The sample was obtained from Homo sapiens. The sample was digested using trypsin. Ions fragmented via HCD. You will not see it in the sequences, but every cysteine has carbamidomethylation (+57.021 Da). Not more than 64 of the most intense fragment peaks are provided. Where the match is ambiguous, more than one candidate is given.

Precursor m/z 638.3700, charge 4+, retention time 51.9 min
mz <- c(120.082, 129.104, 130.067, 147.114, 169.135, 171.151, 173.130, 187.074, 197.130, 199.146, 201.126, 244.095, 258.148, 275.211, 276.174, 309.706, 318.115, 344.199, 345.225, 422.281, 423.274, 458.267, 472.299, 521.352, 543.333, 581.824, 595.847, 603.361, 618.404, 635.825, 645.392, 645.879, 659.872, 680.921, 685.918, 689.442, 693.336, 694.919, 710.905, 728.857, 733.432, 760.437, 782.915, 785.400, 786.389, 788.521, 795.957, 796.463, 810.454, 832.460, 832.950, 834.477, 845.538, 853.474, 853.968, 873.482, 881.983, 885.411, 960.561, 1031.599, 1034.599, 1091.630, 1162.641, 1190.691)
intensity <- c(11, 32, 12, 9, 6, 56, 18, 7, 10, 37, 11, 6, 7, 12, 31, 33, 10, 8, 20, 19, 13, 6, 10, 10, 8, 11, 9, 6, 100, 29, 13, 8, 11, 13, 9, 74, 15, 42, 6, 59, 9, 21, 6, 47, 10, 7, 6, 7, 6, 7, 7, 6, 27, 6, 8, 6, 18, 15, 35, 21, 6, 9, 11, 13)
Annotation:
y1 +K	147.114
y2 +K	275.211
y3 +F	422.281
y4 +V	521.352
y5 +P	618.404
y5^2	309.706
y6 +A	689.442
y6^2	345.225
y8 +GV	845.538
y8^2	423.274
y9 +D	960.561
y10 +A	1031.599
y11 +M	1162.641
y11^2	581.824
y13^2 +GV	659.872
y16^2 +TSL	810.454
b2 +VV	199.146
b5 +FKE	603.361
b13^2	694.919
b14^2 +M	760.437
b15^2 +A	795.957
b16^2 +D	853.474
b17^2 +G	881.983
y1-H2O	129.104
b13-H2O^2	685.918
a2	171.151
int PV-CO	169.135
int TV-CO	173.130
int AD	187.074
int PV	197.130
int TV	201.126
int ADG	244.095
int KE	258.148
int FK	276.174
int MAD	318.115
int PVF	344.199
int EKTV	458.267
int PVFK	472.299
immonium F	120.082
b15^2 13C	796.463
b16^2 13C	853.968
Peptide call: VVFKEKTVTSLGVMADGVAPVFKK
ID confidence: confident, 99%
Modifications: none
Molecular formula: C118H196N28O32S
Share of listed intensity explained: 71%
Bonds covered: 15 of 23
Protein: WW domain-binding protein 4 (WBP4, O75554)
Residues: 335-358